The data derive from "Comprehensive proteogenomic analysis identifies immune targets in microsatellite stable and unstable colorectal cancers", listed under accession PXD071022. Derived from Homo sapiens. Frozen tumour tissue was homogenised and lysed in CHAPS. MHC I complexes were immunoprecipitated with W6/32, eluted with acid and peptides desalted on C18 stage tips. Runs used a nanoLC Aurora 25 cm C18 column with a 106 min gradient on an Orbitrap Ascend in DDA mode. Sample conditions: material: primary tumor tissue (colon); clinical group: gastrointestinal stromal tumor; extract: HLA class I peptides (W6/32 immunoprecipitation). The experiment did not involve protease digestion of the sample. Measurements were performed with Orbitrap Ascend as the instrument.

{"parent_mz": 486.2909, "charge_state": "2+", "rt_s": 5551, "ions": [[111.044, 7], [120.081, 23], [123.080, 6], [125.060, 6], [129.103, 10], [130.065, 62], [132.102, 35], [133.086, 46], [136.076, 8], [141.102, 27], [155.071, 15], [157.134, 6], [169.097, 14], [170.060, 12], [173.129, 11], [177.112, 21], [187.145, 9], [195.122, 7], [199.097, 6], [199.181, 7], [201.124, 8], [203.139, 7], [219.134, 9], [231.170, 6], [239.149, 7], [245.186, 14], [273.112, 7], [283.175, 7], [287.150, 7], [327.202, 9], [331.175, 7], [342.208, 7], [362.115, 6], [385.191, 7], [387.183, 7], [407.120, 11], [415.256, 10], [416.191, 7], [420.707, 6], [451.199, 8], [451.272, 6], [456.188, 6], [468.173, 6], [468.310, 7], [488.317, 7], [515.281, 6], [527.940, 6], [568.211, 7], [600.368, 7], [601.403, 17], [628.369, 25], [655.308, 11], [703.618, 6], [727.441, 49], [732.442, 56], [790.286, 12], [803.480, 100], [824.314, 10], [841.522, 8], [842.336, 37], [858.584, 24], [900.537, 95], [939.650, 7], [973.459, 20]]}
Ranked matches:
  APAMIRISL [0.99]
Formula: C43H78N12O11S
Error: +4.0 ppm
Intensity explained: 36%
Cleavages seen: 7 of 8
Taxon: Homo sapiens
Stretches of unproven order: R6-I7
Annotation: 132.10 [y1], 219.13 [y2], 488.32 [y4], 601.40 [y5], 732.44 [y6], 803.48 [y7], 900.54 [y8], 169.10 [b2], 201.12 [y2-18], 141.10 [a2]